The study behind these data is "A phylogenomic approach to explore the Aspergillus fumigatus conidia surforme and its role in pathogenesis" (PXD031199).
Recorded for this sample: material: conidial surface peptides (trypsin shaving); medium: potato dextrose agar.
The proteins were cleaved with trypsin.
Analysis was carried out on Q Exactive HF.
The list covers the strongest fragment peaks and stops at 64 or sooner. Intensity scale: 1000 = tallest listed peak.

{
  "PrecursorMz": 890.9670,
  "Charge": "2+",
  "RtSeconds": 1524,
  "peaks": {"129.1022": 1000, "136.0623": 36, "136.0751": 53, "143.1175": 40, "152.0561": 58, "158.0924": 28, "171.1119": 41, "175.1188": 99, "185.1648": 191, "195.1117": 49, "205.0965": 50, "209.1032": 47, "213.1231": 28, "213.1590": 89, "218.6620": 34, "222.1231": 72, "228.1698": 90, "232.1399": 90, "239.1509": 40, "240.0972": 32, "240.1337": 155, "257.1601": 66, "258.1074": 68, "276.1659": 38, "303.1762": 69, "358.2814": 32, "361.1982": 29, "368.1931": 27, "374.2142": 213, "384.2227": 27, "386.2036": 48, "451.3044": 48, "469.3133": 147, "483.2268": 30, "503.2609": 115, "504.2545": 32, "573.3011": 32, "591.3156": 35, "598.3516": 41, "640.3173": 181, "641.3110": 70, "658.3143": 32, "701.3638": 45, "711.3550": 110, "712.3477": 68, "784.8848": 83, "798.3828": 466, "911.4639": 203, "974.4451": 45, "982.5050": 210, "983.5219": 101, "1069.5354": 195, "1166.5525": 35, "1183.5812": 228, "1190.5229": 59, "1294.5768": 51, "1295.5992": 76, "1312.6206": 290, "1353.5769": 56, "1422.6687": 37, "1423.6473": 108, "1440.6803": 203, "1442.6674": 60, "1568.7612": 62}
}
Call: IVKQENSAISAHEAAGR
Conf.: very high
Mods: none | Theoretical neutral mass: 1779.9228 Da | Mass error: -1.9 ppm | Intensity explained: 62% | Cleavages seen: 15 of 16 | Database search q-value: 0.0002 | Residues whose order the peaks leave open: I1-V2
Peak identities: {"158.0924": "y1-NH3+", "175.1188": "y1+", "185.1648": "a2+", "209.1032": "int AH", "213.1590": "b2+", "228.1698": "int VK", "232.1399": "y2+", "240.0972": "int QE-H2O", "257.1601": "int KQ", "258.1074": "int QE", "303.1762": "y3+", "368.1931": "int KQE-H2O", "374.2142": "y4+", "386.2036": "int KQE", "451.3044": "b4-H2O+", "469.3133": "b4+", "503.2609": "y5+", "598.3516": "b5+", "640.3173": "y6+", "711.3550": "y7+", "784.8848": "y15++", "798.3828": "y8+", "911.4639": "y9+", "982.5050": "y10+", "1069.5354": "y11+", "1166.5525": "y12-NH3+", "1183.5812": "y12+", "1295.5992": "y13-NH3+", "1312.6206": "y13+", "1422.6687": "y14-H2O+", "1423.6473": "y14-NH3+", "1440.6803": "y14+", "1568.7612": "y15+"}